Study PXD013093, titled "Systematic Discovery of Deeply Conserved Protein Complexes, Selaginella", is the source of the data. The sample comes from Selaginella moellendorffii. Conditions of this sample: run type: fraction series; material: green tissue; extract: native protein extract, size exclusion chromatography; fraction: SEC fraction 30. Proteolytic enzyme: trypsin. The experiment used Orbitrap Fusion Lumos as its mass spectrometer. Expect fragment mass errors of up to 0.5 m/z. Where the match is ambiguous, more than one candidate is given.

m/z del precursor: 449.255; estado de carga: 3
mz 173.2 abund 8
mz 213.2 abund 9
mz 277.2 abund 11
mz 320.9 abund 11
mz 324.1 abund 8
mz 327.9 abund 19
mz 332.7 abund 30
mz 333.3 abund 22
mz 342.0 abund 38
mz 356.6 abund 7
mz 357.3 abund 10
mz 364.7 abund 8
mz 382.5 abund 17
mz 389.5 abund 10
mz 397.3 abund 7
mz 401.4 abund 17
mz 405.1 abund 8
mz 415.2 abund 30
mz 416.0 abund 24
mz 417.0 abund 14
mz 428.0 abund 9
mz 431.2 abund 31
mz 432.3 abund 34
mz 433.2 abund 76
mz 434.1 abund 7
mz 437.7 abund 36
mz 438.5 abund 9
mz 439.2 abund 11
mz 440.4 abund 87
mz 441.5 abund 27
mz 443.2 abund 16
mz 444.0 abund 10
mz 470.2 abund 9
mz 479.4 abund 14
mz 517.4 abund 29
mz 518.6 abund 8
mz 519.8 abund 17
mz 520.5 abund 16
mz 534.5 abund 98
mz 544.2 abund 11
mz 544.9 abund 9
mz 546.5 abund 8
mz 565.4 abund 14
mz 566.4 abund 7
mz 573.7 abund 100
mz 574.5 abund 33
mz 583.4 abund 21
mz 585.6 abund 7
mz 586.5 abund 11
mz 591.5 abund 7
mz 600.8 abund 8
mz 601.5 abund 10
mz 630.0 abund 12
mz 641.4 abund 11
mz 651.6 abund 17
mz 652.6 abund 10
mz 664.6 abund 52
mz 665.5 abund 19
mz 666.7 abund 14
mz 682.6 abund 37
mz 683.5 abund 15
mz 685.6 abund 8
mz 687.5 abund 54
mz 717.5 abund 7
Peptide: SLRPEVFQELK (confidence 0.99)
Mods: none
Calculated monoisotopic mass: 1344.7402 Da
Matched intensity: 30%
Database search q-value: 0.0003
From protein: Uncharacterized protein (SELMODRAFT_427523, D8SZV8)
Protein positions: 147-157
Protein's organism: Selaginella moellendorffii
Interpreted peaks: 389.5: y3, 517.4: y4, 664.6: y5, 382.5: y6^2, 573.7: y9^2, 630.0: y10^2, 357.3: b3, 583.4: b5, 682.6: b6, 342.0: b6^2, 479.4: b8^2, 544.2: b9^2, 600.8: b10^2, 591.5: b10-H2O^2, 173.2: a2, 665.5: y5 iso1, 683.5: b6 iso1